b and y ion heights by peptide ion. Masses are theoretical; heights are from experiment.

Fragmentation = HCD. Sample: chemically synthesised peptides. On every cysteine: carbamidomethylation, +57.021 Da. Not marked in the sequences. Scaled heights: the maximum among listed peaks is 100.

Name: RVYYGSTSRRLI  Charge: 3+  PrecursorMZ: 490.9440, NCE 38
132.102 30 y1
256.177 21 b2
322.714 6 y5^2
401.287 9 y3
419.240 100 b3
445.264 10 y8^2
526.796 10 y9^2
535.773 7 b9^2
582.303 18 b4
608.328 40 y10^2
613.823 9 b10^2
639.325 51 b5
657.862 30 y11^2
726.357 12 b6

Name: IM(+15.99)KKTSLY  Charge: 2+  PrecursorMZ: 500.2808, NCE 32
182.081 100 y1
261.127 23 b2
295.165 17 y2
353.202 11 b6^2
370.221 3 y6^2
389.222 5 b3
409.744 36 b7^2
443.739 89 y7^2
483.245 4 y4
517.317 6 b4
611.340 28 y5
618.364 7 b5
705.396 62 b6
739.435 92 y6
818.480 16 b7
886.470 27 y7

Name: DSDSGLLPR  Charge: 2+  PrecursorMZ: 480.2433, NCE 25
175.119 6 y1
203.066 57 b2
272.172 78 y2
318.093 25 b3
321.700 4 y6^2
379.214 3 y7^2
385.256 74 y3
405.125 17 b4
422.730 2 y8^2
462.147 9 b5
498.340 33 y4
555.361 100 y5
575.231 16 b6
642.393 90 y6
688.315 6 b7
757.420 81 y7
844.452 1 y8

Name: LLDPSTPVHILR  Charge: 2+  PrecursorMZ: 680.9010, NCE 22
175.119 3 y1
227.175 11 b2
288.203 3 y2
342.202 21 b3
401.287 2 y3
418.261 1 y7^2
510.303 100 y9^2
526.287 1 b5
538.346 3 y4
567.817 61 y10^2
624.359 7 y11^2
627.335 7 b6
734.467 21 y6
835.515 3 y7
922.547 3 y8
960.515 1 b9
1019.600 23 y9
1073.599 2 b10
1134.627 14 y10
1186.683 1 b11

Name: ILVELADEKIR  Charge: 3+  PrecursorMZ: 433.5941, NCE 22
227.175 15 b2
273.174 2 y4^2
366.206 1 y6^2
422.748 9 y7^2
487.269 13 y8^2
536.803 100 y9^2
545.341 2 y4
593.346 33 y10^2
660.367 3 y5
731.405 4 y6
844.489 5 y7
973.531 2 y8

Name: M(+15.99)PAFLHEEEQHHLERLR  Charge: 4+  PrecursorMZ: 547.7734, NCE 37
175.119 19 y1
222.656 9 y3^2
288.203 5 y2
316.133 4 b3
412.248 16 y6^2
444.304 3 y3
480.778 21 y7^2
538.269 65 y12^3
544.807 15 y8^2
573.347 3 y4
575.964 5 y13^3
609.329 33 y9^2
624.987 5 y14^3
648.666 11 y15^3
673.850 60 y10^2
686.431 3 y5
738.371 100 y11^2
806.901 73 y12^2
823.490 4 y6
863.443 29 y13^2
936.977 12 y14^2
972.495 10 y15^2

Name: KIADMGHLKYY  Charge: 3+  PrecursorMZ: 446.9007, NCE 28
182.081 68 y1
242.186 18 b2
345.145 41 y2
362.195 34 y5^2
377.189 14 b7^2
390.706 14 y6^2
428.250 25 b4
433.731 9 b8^2
456.226 66 y7^2
473.239 18 y3
497.779 18 b9^2
513.739 18 y8^2
549.258 100 y9^2
579.310 16 b10^2
586.324 18 y4
605.800 59 y10^2
616.312 7 b6
723.382 7 y5
753.371 14 b7
780.404 9 y6
866.455 11 b8
911.444 5 y7
1026.471 9 y8
1097.508 7 y9

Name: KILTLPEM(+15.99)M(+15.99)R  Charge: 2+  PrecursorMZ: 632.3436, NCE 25
175.119 6 y1
242.186 19 b2
348.146 4 y5^2
355.270 19 b3
404.688 3 y6^2
456.318 10 b4
469.190 4 y3
511.754 7 y8^2
568.296 7 y9^2
569.402 48 b5
695.285 100 y5
808.369 25 y6
909.417 42 y7
1022.501 62 y8
1135.585 17 y9

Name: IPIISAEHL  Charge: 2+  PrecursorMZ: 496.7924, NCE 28
211.144 21 b2
269.161 6 y2
324.228 8 b3
398.203 2 y3
431.245 6 b8^2
437.312 2 b4
440.250 100 y8^2
469.241 2 y4
556.273 17 y5
669.357 33 y6
724.424 2 b7
782.441 19 y7
861.483 1 b8
879.493 13 y8

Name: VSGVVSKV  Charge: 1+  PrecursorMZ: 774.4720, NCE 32
187.108 9 b2
244.129 32 b3
246.181 23 y2
333.213 48 y3
343.198 100 b4
432.282 28 y4
442.266 21 b5
529.298 6 b6
531.350 2 y5
588.372 7 y6
657.393 9 b7
675.404 16 y7